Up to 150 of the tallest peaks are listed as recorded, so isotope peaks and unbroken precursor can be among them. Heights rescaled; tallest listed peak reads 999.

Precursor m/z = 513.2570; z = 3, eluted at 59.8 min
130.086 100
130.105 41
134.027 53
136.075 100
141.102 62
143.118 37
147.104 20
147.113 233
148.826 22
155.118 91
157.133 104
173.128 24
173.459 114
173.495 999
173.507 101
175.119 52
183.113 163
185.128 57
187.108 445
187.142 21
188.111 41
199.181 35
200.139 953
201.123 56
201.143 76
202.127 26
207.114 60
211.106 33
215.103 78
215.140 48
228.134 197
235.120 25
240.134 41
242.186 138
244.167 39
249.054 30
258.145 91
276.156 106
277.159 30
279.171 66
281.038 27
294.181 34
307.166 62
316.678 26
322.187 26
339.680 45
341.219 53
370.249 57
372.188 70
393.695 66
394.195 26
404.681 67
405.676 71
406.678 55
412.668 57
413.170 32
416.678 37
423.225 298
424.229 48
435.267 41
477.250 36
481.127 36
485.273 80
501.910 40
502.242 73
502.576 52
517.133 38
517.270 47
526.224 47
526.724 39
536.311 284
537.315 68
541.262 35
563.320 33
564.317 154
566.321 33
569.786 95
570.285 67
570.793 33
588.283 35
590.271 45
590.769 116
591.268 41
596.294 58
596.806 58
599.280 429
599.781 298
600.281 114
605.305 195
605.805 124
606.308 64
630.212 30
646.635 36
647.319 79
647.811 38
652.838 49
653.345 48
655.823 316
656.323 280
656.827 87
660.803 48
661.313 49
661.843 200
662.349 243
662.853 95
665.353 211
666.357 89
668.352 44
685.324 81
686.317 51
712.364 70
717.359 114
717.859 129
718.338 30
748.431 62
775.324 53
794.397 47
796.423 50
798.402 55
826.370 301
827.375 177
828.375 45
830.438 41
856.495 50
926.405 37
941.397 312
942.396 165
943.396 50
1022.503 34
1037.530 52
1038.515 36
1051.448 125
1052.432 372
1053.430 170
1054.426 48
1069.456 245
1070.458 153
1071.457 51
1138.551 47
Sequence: NLIKQN[Deamidated]C[Carboxymethyl]ELFEK [firm]
Formula: C67H108N16O23S; Calculated mass: 1536.7494 Da; Error: -0.1 ppm; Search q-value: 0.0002
Peak labels:
y1	147.11
y2	276.16
y3	423.23
y4	536.31
y5	665.35
y6	826.37
y7	941.40
y8	1069.46
y9^2+	599.28
y10^2+	655.82
y11^2+	712.36
b2	228.13
b3	341.22
y1-NH3	130.09
y2-H2O	258.15
y6-H2O^2+	404.68
y8-H2O	1051.45
y8-NH3	1052.43
y8-H2O^2+	526.22
y9-H2O^2+	590.27
y9-NH3^2+	590.77
b2-NH3	211.11
a2	200.14
internal IK	242.19
internal IKQ	370.25
internal KQN[Deamidated]	372.19
internal IKQN[Deamidated]	485.27
a2 isotope	201.14
y2 isotope	277.16
y3 isotope	424.23
y8-H2O^2+ isotope	526.72
y4 isotope	537.32
y9-NH3^2+ isotope	591.27
y9^2+ isotope	599.78
y9^2+ 2nd isotope	600.28
y10^2+ isotope	656.32
y10^2+ 2nd isotope	656.83
y5 isotope	666.36
y6 isotope	827.38
y6 2nd isotope	828.38
y7 isotope	942.40
y7 2nd isotope	943.40
y8-NH3 isotope	1053.43
y8-NH3 2nd isotope	1054.43
y8 isotope	1070.46
y8 2nd isotope	1071.46

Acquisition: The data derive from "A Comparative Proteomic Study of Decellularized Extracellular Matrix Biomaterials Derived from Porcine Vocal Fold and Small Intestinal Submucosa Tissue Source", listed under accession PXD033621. The analysed material came from Sus scrofa. Sample conditions: material: vocal fold; treatment: native (not decellularized). Enzyme: trypsin. Measured on Orbitrap Fusion.